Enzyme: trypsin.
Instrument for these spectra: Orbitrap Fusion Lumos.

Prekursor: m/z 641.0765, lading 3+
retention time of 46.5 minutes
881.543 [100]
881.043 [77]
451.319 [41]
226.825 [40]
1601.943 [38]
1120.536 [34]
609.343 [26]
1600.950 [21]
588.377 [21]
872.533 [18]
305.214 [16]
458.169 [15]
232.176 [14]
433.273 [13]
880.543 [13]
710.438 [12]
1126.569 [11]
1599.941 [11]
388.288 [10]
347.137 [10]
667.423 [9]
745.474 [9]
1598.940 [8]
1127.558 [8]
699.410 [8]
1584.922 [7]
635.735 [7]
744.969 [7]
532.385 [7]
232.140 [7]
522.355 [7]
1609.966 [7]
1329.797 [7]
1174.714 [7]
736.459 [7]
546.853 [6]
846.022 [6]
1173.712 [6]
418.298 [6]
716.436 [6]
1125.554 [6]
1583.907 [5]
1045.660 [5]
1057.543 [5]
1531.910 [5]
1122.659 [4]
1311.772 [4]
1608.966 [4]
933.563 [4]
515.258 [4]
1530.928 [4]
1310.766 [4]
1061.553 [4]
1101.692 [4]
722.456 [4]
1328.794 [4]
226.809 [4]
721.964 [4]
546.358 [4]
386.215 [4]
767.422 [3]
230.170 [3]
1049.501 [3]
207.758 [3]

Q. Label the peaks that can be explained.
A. 451.319 is y1 +K[TMTpro] | 588.377 is y2 +H | 716.436 is y3 +Q | 744.969 is y7(2+) | 433.273 is b1 +[TMTpro]-Q | 546.358 is b2 +L | 546.853 is b4(2+) +NK[TMTpro] | 667.423 is b6(2+) +LQ | 699.410 is y3-17 | 736.459 is y7-17(2+) | 305.214 is whole tag | 745.474 is y7(2+) M+1

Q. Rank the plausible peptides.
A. [TMTpro]-QLNK[TMTpro]LQHK[TMTpro] [99%]

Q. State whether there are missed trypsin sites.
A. Count: 1. Location: after K4.

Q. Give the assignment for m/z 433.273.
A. m/z 433.273 = b1; the first residue (Q), charge 1+.